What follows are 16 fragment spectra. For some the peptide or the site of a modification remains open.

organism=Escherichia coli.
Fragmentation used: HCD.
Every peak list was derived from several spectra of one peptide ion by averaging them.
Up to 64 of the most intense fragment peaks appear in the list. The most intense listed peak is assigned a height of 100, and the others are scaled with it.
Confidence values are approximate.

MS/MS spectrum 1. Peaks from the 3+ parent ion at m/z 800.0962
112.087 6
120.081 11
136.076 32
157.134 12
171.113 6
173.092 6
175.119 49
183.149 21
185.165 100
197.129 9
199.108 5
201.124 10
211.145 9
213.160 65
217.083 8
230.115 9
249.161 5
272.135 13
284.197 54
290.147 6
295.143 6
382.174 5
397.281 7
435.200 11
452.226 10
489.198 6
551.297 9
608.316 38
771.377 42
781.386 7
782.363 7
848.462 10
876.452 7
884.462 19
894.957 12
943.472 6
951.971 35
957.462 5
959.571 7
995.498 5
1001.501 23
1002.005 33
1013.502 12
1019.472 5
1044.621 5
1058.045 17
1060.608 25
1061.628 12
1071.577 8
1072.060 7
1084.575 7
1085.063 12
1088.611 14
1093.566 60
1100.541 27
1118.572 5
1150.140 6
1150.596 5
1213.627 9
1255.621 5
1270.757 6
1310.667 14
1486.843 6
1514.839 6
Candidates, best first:
  VIALVNNLGATPLSELYGVYNR and a sodium ion in place of a proton (+21.982 Da), position not fixed by the fragments	99%
Species: Escherichia coli
Fragment ions: imm R-NH3 at 112.09 | imm Y at 136.08 | internal LG at 171.11 | internal AT at 173.09 | y1 at 175.12 | internal PL-CO at 183.15 | a2 at 185.17 | internal TP at 199.11 | internal LS at 201.12 | internal PL at 211.15 | b2 at 213.16 | internal GAT at 230.12 | y2-NH3 at 272.14 | b3 at 284.20 | b4 at 397.28 | y3-NH3 at 435.20 | y3 at 452.23 | y4 at 551.30 | y5 at 608.32 | y6 at 771.38 | y14^2 at 781.39 | y7 at 884.46 | y16^2 at 894.96 | y17^2 at 951.97 | y18^2 at 1001.50 | y18^2 isotope at 1002.01 | y19^2 at 1058.05 | y20^2 at 1093.57

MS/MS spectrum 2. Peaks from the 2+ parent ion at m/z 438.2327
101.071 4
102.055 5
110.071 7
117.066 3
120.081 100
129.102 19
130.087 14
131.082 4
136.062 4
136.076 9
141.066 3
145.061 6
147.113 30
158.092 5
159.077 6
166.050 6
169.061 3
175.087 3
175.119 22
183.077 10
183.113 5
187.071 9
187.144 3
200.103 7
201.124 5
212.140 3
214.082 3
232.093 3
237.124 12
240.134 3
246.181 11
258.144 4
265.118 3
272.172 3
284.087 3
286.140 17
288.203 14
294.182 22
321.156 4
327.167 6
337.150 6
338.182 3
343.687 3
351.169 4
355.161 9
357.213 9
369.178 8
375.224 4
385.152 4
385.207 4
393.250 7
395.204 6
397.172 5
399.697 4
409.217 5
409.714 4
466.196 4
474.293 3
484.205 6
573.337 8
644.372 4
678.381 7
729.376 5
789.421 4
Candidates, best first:
  SGSAGLDLR	99%
Backbone bonds with an ion: 5 of 8; Species: Escherichia coli
Fragment ions: a2 at 117.07 | b2 at 145.06 | y1-NH3 at 158.09 | y1 at 175.12 | b3-H2O at 214.08 | b3 at 232.09 | y2 at 288.20 | y5 at 573.34 | y6 at 644.37

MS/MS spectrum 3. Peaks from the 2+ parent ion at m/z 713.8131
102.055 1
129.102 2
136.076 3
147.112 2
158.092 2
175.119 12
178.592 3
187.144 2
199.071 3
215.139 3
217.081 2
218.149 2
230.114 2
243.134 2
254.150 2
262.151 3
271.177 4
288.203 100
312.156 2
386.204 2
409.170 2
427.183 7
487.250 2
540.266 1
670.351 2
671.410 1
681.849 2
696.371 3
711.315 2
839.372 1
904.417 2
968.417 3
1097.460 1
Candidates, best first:
  ESLEEQTM[Oxidation]NMAK	45%
  ESLEEQTMNM[Oxidation]AK	45%
Species: Escherichia coli
Fragment ions, assuming the first: a1 at 102.06 | y1-H2O at 129.10 | y1 at 147.11 | b2-H2O at 199.07 | b2 at 217.08 | y2 at 218.15 | b3-H2O at 312.16 | y6 at 711.32 | y7 at 839.37 | y8-CH4SO at 904.42 | y8 at 968.42 | y9 at 1097.46

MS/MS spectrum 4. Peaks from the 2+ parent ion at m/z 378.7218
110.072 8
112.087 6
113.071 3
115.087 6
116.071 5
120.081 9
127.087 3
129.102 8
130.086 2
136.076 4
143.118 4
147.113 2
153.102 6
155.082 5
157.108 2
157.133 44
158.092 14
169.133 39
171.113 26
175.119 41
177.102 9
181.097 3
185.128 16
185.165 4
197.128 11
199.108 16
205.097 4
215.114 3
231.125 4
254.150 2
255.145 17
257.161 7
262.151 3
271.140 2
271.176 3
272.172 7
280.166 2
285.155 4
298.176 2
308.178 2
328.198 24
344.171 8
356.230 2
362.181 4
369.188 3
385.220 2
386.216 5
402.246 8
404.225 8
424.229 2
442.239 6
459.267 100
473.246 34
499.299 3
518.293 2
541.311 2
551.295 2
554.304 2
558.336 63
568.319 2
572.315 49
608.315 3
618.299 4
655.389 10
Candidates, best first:
  TPVGGGIR	99%
Backbone bonds with an ion: 5 of 7; Species: Escherichia coli
Fragment ions: imm R-NH3 at 112.09 | y1-H2O at 157.11 | y1-NH3 at 158.09 | internal PV-CO at 169.13 | a2 at 171.11 | y1 at 175.12 | b2-H2O at 181.10 | internal PV at 197.13 | b2 at 199.11 | internal PVG at 254.15 | internal VGGG at 271.14 | y2-NH3 at 271.18 | b3-H2O at 280.17 | internal GGGI at 285.16 | b3 at 298.18 | y7^2 at 328.20 | y4-NH3 at 385.22 | y4 at 402.25 | y5-NH3 at 442.24 | y5 at 459.27 | y6-NH3 at 541.31 | y6 at 558.34 | y7 at 655.39

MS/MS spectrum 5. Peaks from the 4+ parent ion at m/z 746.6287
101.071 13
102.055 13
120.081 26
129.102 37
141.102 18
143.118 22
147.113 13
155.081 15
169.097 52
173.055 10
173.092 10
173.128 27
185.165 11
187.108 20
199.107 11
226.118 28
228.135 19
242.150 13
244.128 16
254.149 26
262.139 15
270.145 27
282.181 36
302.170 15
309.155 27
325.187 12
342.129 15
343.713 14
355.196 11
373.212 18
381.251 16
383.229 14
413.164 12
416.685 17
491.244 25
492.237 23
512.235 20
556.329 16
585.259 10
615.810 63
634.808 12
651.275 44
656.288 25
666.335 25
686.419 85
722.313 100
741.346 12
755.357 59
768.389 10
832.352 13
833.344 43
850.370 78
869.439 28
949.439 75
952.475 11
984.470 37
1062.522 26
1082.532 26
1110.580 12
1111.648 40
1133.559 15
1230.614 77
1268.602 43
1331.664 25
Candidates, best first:
  DKPEDAVLDVQ[Deamidated]GIATVTPAIVQAC[Carbamidomethyl]TQDK	99%
Backbone bonds with an ion: 17 of 27; Species: Escherichia coli
Fragment ions: imm Q at 101.07 | imm E at 102.06 | y1-H2O at 129.10 | internal PA-CO at 141.10 | y1 at 147.11 | internal AT-H2O at 155.08 | internal PA at 169.10 | internal AT at 173.09 | internal TP at 199.11 | b2-H2O at 226.12 | internal VQ at 228.14 | internal GIA at 242.15 | b2 at 244.13 | y2 at 262.14 | internal TPA at 270.15 | internal PAI at 282.18 | internal TVT at 302.17 | internal PED at 342.13 | internal KPE at 355.20 | internal ATVT at 373.21 | internal PAIV at 381.25 | internal TPAI at 383.23 | internal PEDA at 413.16 | y7-H2O^2 at 416.69 | y4 at 491.24 | b9^2 at 492.24 | internal PEDAV at 512.24 | y11^2 at 615.81 | b12^2 at 634.81 | y5 at 651.28 | b6 at 656.29 | y12^2 at 666.34 | y6 at 722.31 | b7 at 755.36 | b15-H2O^2 at 768.39 | y7-NH3 at 833.34 | y7 at 850.37 | y8 at 949.44 | y9 at 1062.52 | b10 at 1082.53 | y10 at 1133.56 | y11 at 1230.61 | b12 at 1268.60 | y12 at 1331.66

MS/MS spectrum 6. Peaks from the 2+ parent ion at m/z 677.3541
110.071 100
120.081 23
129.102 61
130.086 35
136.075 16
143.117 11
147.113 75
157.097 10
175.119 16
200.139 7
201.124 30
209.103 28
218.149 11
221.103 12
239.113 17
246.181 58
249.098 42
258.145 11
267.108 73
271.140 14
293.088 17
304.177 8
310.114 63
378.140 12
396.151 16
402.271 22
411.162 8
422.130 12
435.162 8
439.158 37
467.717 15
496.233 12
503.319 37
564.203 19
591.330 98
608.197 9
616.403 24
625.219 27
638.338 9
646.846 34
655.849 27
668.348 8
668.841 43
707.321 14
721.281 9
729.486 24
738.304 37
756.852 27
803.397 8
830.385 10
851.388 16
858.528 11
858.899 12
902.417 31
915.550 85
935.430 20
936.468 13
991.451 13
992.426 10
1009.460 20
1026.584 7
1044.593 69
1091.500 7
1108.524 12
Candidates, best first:
  [Carbamyl]-EHEGEIITGVVK	99%
Backbone bonds with an ion: 11 of 11; Species: Escherichia coli
Fragment ions: imm H at 110.07 | y1-H2O at 129.10 | y1-NH3 at 130.09 | y1 at 147.11 | internal GV at 157.10 | internal HE-CO at 239.11 | y2 at 246.18 | internal HE-H2O at 249.10 | internal TGV at 258.15 | internal HE at 267.11 | b2 at 310.11 | y4 at 402.27 | a3 at 411.16 | b3 at 439.16 | b8-H2O^2 at 467.72 | y5 at 503.32 | y11^2 at 591.33 | y6 at 616.40 | b5 at 625.22 | prec-H2O^2 at 668.35 | prec-NH3^2 at 668.84 | y7 at 729.49 | b6 at 738.30 | b7 at 851.39 | y8 at 858.53 | y9 at 915.55 | b9-H2O at 991.45 | b9 at 1009.46 | y10-H2O at 1026.58 | y10 at 1044.59 | b10 at 1108.52

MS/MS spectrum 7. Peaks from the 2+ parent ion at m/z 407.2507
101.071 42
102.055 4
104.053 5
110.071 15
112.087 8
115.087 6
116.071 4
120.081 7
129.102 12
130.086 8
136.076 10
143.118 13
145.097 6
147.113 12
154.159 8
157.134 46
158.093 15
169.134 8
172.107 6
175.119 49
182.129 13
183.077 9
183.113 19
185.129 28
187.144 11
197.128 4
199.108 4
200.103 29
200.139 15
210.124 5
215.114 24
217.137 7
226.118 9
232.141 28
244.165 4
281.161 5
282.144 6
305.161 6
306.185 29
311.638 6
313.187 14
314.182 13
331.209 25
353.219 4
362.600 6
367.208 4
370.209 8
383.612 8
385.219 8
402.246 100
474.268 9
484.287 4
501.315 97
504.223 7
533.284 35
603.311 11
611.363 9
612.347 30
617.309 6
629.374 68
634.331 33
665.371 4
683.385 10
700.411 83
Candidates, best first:
  IAQVAVGR	99%
Backbone bonds with an ion: 7 of 7; Species: Escherichia coli
Fragment ions: imm Q at 101.07 | imm R-NH3 at 112.09 | a2 at 157.13 | y1-NH3 at 158.09 | internal AQ-CO at 172.11 | y1 at 175.12 | b2 at 185.13 | internal AQ at 200.10 | y2-NH3 at 215.11 | y2 at 232.14 | b3 at 313.19 | y3-NH3 at 314.18 | y3 at 331.21 | internal AQVA at 370.21 | y4-NH3 at 385.22 | y4 at 402.25 | y5-NH3 at 484.29 | y5 at 501.32 | y6-NH3 at 612.35 | y6 at 629.37 | y7-NH3 at 683.39 | y7 at 700.41

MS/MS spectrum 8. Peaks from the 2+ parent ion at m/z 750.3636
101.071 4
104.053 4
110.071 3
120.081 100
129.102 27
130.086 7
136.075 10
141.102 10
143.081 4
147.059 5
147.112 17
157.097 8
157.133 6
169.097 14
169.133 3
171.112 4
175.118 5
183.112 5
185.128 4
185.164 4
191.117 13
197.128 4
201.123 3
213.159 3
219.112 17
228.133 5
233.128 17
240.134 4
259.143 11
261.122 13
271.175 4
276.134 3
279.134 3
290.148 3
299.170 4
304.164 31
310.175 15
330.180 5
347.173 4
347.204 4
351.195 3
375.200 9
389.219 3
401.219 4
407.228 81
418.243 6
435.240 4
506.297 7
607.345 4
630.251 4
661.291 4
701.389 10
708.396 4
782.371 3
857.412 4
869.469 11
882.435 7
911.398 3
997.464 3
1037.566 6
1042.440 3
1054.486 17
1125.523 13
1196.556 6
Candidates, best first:
  GVFAAGDC[Propionamide]TTVPYK	99%
Backbone bonds with an ion: 12 of 13; Species: Escherichia coli
Fragment ions: imm F at 120.08 | a2 at 129.10 | y1-NH3 at 130.09 | imm Y at 136.08 | internal AA at 143.08 | y1 at 147.11 | b2 at 157.10 | internal VP-CO at 169.13 | internal TV-H2O at 183.11 | internal FA-CO at 191.12 | internal VP at 197.13 | internal TV at 201.12 | internal FA at 219.11 | internal PY-CO at 233.13 | internal PY at 261.12 | internal FAA at 290.15 | b3 at 304.16 | y2 at 310.18 | internal FAAG at 347.17 | a4 at 347.20 | b4 at 375.20 | y3-H2O at 389.22 | y3 at 407.23 | y4 at 506.30 | y5 at 607.35 | y6 at 708.40 | y7 at 882.44 | y8 at 997.46 | y9 at 1054.49 | y10 at 1125.52 | y11 at 1196.56

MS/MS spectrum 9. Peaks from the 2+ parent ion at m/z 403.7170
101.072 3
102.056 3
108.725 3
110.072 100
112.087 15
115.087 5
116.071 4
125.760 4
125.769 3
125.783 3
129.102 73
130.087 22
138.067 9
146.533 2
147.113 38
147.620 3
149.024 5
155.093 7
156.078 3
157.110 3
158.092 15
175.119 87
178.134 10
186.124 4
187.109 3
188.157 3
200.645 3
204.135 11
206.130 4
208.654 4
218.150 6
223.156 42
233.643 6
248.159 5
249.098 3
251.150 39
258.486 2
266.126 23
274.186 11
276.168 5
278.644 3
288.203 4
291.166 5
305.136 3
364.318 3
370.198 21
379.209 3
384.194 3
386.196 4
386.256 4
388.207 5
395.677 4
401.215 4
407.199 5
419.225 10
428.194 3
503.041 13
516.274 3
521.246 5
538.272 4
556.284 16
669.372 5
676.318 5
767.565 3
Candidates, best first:
  HLHQSGK	99%
Backbone bonds with an ion: 6 of 6; Species: Escherichia coli
Fragment ions: imm Q at 101.07 | imm H at 110.07 | y1-H2O at 129.10 | y1-NH3 at 130.09 | y1 at 147.11 | y2-H2O at 186.12 | y2-NH3 at 187.11 | y2 at 204.14 | a2 at 223.16 | b2 at 251.15 | internal HQ at 266.13 | y5^2 at 278.64 | y3 at 291.17 | b3-H2O at 370.20 | internal LHQ at 379.21 | b3 at 388.21 | y4-H2O at 401.22 | y4 at 419.23 | b4 at 516.27 | y5-H2O at 538.27 | y5 at 556.28 | y6 at 669.37

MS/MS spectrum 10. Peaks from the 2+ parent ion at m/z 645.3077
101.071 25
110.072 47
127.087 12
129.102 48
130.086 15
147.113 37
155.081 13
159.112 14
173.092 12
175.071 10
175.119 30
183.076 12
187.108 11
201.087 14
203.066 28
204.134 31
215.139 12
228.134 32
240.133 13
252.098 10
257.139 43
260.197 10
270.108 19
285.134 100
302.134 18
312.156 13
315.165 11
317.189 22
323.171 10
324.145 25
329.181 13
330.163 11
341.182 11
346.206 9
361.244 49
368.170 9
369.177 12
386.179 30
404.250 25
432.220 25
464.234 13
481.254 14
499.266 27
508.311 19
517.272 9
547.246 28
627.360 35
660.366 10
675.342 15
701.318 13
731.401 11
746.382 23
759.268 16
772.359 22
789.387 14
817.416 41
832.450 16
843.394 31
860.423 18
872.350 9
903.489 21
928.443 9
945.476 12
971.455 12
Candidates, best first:
  [Carbamyl]-SDVQAAKDDAAR	65%
  SDVQAAK[Carbamyl]DDAAR	35%
Species: Escherichia coli
Fragment ions, assuming the first: imm Q at 101.07 | y1 at 175.12 | y3 at 317.19 | y4 at 432.22 | y9-H2O^2 at 464.23 | y5 at 547.25 | y6 at 675.34 | y7 at 746.38 | y8 at 817.42 | y9-NH3 at 928.44 | y9 at 945.48

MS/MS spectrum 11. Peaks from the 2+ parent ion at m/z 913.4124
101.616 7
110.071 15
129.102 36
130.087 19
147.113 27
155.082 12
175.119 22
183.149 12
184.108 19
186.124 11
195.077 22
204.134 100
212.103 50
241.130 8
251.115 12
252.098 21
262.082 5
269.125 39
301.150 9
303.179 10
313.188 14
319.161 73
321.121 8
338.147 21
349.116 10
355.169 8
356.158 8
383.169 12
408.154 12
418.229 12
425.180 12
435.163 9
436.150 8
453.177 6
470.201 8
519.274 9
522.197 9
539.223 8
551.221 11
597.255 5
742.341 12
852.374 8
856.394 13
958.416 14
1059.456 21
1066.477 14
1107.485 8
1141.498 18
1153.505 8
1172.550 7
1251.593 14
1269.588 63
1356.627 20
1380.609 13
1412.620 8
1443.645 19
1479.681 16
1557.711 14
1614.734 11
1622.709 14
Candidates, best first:
  NPGNSSPITSESNTVDGK and a sodium ion in place of a proton (+21.982 Da), position not fixed by the fragments	99%
Species: Escherichia coli
Fragment ions: y1-H2O at 129.10 | y1-NH3 at 130.09 | y1 at 147.11 | internal PG at 155.08 | a2 at 184.11 | y2-H2O at 186.12 | b2-NH3 at 195.08 | y2 at 204.13 | b2 at 212.10 | a3 at 241.13 | b3-H2O at 251.12 | b3-NH3 at 252.10 | b3 at 269.13 | y3-H2O at 301.15 | y3 at 319.16 | a4 at 355.17 | internal PGNS at 356.16 | b4 at 383.17 | y4 at 418.23 | b5-NH3 at 453.18 | b5 at 470.20 | y5 at 519.27 | b6-H2O at 539.22 | y17^2 at 856.39 | y9 at 958.42 | y10 at 1059.46 | y11 at 1172.55 | y12-H2O at 1251.59 | y12 at 1269.59 | y13 at 1356.63 | y14 at 1443.65 | y15 at 1557.71 | y16 at 1614.73 | b16 at 1622.71

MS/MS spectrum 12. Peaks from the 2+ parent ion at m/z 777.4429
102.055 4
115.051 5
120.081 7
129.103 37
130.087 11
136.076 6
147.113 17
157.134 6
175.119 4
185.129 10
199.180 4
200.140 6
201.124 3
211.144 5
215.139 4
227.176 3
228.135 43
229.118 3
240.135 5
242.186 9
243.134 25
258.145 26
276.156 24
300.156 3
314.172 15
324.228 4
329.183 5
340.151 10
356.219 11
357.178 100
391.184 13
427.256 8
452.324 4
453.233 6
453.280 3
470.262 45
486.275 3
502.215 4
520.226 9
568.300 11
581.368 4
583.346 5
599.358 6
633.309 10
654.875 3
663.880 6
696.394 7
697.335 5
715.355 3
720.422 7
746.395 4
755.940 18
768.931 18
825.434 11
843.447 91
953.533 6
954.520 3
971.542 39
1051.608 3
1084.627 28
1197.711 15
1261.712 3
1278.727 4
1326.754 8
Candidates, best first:
  [Carbamyl]-ALELLKPLLEDEK	99%
Backbone bonds with an ion: 12 of 12; Species: Escherichia coli
Fragment ions: imm E at 102.06 | b1 at 115.05 | y1-H2O at 129.10 | y1-NH3 at 130.09 | y1 at 147.11 | internal LL-CO at 199.18 | a2 at 200.14 | internal PL at 211.14 | internal LE-CO at 215.14 | internal LL at 227.18 | b2 at 228.14 | internal LK at 242.19 | internal LE at 243.13 | y2-H2O at 258.15 | y2 at 276.16 | internal PLL at 324.23 | a3 at 329.18 | internal LEL at 356.22 | b3 at 357.18 | y3 at 391.18 | internal LLKP at 452.32 | b4 at 470.26 | y8^2 at 486.28 | y4-H2O at 502.22 | y4 at 520.23 | internal PLLED at 568.30 | b5 at 583.35 | y10^2 at 599.36 | y5 at 633.31 | y11-H2O^2 at 654.88 | y11^2 at 663.88 | internal PLLEDE at 697.34 | y12^2 at 720.42 | y6 at 746.40 | prec-NH3^2 at 768.93 | y7-H2O at 825.43 | y7 at 843.45 | y8-H2O at 953.53 | y8-NH3 at 954.52 | y8 at 971.54 | y9 at 1084.63 | y10 at 1197.71 | b11-NH3 at 1261.71 | b11 at 1278.73 | y11 at 1326.75

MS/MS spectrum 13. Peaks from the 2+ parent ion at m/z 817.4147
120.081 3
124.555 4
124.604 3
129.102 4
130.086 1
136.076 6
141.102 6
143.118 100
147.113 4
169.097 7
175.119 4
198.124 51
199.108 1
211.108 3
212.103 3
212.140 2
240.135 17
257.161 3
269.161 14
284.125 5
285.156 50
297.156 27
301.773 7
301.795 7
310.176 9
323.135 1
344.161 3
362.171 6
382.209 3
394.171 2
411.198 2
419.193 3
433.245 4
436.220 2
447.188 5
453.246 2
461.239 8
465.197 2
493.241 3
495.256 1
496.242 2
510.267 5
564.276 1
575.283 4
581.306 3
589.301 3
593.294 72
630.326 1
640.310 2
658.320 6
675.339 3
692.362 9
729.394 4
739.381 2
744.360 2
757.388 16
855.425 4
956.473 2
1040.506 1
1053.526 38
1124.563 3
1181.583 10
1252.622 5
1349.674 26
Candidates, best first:
  [Carbamidomethyl]-INPAGAPTYVPGEYK	99%
Backbone bonds with an ion: 12 of 14; Species: Escherichia coli
Fragment ions: y1-H2O at 129.10 | y1-NH3 at 130.09 | imm Y at 136.08 | internal PA-CO at 141.10 | a1 at 143.12 | y1 at 147.11 | internal PA at 169.10 | internal PT at 199.11 | internal NP at 212.10 | a2 at 257.16 | internal PGE at 284.13 | b2 at 285.16 | internal PAGA at 297.16 | y2 at 310.18 | internal PTY-H2O at 344.16 | internal PTY at 362.17 | b3 at 382.21 | b4-NH3 at 436.22 | internal PGEY at 447.19 | b4 at 453.25 | internal PTYV at 461.24 | b5-NH3 at 493.24 | internal PAGAPT at 495.26 | y4 at 496.24 | b5 at 510.27 | b6-NH3 at 564.28 | y5-H2O at 575.28 | b6 at 581.31 | y5 at 593.29 | y13^2 at 675.34 | y6 at 692.36 | y7 at 855.43 | y8 at 956.47 | y9 at 1053.53 | y10 at 1124.56 | y11 at 1181.58 | y12 at 1252.62 | y13 at 1349.67

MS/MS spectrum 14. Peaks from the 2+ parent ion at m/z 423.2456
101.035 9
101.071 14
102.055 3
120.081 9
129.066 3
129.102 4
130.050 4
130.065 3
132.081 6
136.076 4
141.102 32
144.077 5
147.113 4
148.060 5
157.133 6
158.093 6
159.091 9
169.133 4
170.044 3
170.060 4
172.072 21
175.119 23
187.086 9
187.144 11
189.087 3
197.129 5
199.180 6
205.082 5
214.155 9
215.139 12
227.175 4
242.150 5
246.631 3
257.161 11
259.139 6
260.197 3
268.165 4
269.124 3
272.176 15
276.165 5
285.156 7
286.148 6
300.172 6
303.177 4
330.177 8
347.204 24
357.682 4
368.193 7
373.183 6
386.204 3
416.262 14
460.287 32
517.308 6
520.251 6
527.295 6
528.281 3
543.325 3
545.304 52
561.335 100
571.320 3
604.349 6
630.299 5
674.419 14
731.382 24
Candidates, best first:
  [Carbamyl]-GAITIATR	99%
Backbone bonds with an ion: 7 of 7; Species: Escherichia coli
Fragment ions: b1 at 101.04 | a2 at 144.08 | y1-NH3 at 158.09 | b2 at 172.07 | y1 at 175.12 | internal IT-CO at 187.14 | internal IT-H2O at 197.13 | internal IT at 215.14 | a3 at 257.16 | y2-NH3 at 259.14 | y2 at 276.17 | b3 at 285.16 | y3-NH3 at 330.18 | y3 at 347.20 | b4-H2O at 368.19 | b4 at 386.20 | y4 at 460.29 | y5-H2O at 543.33 | y5 at 561.34 | y6 at 674.42

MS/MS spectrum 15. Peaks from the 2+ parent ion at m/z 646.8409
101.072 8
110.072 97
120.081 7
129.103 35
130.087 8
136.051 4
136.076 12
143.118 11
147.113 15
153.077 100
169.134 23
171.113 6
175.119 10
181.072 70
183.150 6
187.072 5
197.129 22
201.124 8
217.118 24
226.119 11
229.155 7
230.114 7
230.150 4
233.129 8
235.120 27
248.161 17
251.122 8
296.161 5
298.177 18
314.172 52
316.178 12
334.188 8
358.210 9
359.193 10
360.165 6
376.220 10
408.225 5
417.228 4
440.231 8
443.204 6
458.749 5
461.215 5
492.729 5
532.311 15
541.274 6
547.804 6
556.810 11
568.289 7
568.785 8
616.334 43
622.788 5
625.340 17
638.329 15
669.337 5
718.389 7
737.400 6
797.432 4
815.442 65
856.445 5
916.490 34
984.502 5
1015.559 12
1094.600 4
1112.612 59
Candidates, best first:
  [Carbamyl]-HPVTPWGVQTK	99%
Backbone bonds with an ion: 9 of 10; Species: Escherichia coli
Fragment ions: imm Q at 101.07 | imm H at 110.07 | y1-H2O at 129.10 | y1-NH3 at 130.09 | y1 at 147.11 | a1 at 153.08 | internal PV-CO at 169.13 | b1 at 181.07 | internal PV at 197.13 | internal VT at 201.12 | internal QT at 230.11 | y2-H2O at 230.15 | y2 at 248.16 | internal PVT at 298.18 | y3-H2O at 358.21 | y3 at 376.22 | y7^2 at 408.23 | internal PWGV at 440.23 | y8^2 at 458.75 | y5 at 532.31 | y10-H2O^2 at 547.80 | y10^2 at 556.81 | internal PWGVQ at 568.29 | prec-NH3^2 at 638.33 | internal PWGVQT at 669.34 | y6 at 718.39 | y7-H2O at 797.43 | y7 at 815.44 | y8 at 916.49 | y9 at 1015.56 | y10-H2O at 1094.60 | y10 at 1112.61

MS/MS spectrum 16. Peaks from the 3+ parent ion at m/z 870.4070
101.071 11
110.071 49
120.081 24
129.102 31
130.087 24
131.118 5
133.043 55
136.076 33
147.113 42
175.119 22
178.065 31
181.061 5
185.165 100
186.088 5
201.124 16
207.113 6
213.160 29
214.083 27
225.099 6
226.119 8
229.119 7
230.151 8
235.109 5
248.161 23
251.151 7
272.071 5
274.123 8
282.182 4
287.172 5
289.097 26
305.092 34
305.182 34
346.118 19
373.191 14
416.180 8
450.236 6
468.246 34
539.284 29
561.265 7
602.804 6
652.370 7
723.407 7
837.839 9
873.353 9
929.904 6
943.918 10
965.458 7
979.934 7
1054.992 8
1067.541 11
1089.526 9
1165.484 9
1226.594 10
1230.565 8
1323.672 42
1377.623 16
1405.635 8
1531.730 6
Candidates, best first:
  VIC[Carbamidomethyl]QGFTGSQGTFHSEQAIAYGTK + a sodium ion in place of a proton (+21.982 Da) (site open)	99%
Species: Escherichia coli
Fragment ions: imm Q at 101.07 | imm H at 110.07 | imm F at 120.08 | y1-H2O at 129.10 | y1-NH3 at 130.09 | imm C(cam) at 133.04 | imm Y at 136.08 | y1 at 147.11 | a2 at 185.17 | internal QG at 186.09 | internal AY-CO at 207.11 | b2 at 213.16 | internal HS at 225.10 | y2-H2O at 230.15 | internal AY at 235.11 | y2 at 248.16 | internal IC[Carbamidomethyl] at 274.12 | y3-H2O at 287.17 | internal C[Carbamidomethyl]Q at 289.10 | y3 at 305.18 | internal C[Carbamidomethyl]QG at 346.12 | b3 at 373.19 | y4-H2O at 450.24 | y4 at 468.25 | y5 at 539.28 | y6 at 652.37 | y7 at 723.41 | b17^2 at 943.92 | y20^2 at 1054.99 | y10 at 1089.53 | y11 at 1226.59 | y14 at 1531.73